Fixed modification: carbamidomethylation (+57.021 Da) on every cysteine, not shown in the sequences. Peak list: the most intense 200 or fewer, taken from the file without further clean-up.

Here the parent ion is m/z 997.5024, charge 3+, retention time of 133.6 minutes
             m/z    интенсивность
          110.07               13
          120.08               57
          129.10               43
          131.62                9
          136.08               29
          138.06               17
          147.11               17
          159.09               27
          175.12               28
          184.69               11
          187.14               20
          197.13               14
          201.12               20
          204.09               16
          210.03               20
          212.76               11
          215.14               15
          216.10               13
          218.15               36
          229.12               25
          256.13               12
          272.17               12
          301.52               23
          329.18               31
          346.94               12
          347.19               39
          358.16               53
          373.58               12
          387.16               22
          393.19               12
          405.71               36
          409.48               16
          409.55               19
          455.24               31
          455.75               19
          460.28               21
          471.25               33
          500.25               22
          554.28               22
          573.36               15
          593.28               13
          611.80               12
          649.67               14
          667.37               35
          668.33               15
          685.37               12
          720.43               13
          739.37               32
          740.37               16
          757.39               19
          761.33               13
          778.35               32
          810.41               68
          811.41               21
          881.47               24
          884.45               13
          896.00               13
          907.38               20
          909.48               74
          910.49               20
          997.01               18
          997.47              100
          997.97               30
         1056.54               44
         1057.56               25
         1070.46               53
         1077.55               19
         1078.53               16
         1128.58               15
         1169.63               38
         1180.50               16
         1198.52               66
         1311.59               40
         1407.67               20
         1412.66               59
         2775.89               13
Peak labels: {"147.11": "y1", "218.15": "y2", "347.19": "y3", "460.28": "y4", "573.36": "y5", "720.43": "y6", "1077.55": "y9", "1407.67": "y12", "387.16": "b3", "500.25": "b4", "668.33": "b6", "739.37": "b7", "810.41": "b8", "405.71": "b8^2", "909.48": "b9", "455.24": "b9^2", "1056.54": "b10", "1169.63": "b11", "129.10": "y1-H2O", "201.12": "y2-NH3", "329.18": "y3-H2O", "884.45": "b17-NH3^2", "120.08": "imm F", "455.75": "b9^2 13C", "740.37": "b7 13C", "811.41": "b8 13C", "910.49": "b9 13C"}
Top candidate: RDDIPAAAVFLTNQASNENNEFLIEAK
Match probability: 0.99
Modified residues: none
Molecular formula: C130H204N36O45
Calculated mass: 2989.4781 Da
Share of listed intensity explained: 41%
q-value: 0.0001
Protein: Uncharacterized protein (DPMN_184266, A0A9D4I679)
Observed mass: 2989.485 Da
Probable second peptide in the scan: DIELLTIQYEGQEASMR, charge 2, m/z 998.49; its peaks: y1 175.12, b2 229.12, b3 358.16, y3 393.19, b4 471.25, b6 685.37, y7 778.35, y9 1070.46, y11 1311.59

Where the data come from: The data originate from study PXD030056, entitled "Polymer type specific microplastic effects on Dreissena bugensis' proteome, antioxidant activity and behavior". Biological source: Dreissena rostriformis bugensis. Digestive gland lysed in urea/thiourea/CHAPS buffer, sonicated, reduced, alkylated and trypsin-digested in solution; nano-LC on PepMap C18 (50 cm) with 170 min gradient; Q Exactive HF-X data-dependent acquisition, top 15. The sample: material: digestive gland. Enzyme used for proteolysis: trypsin. MS instrument: Q Exactive HF-X.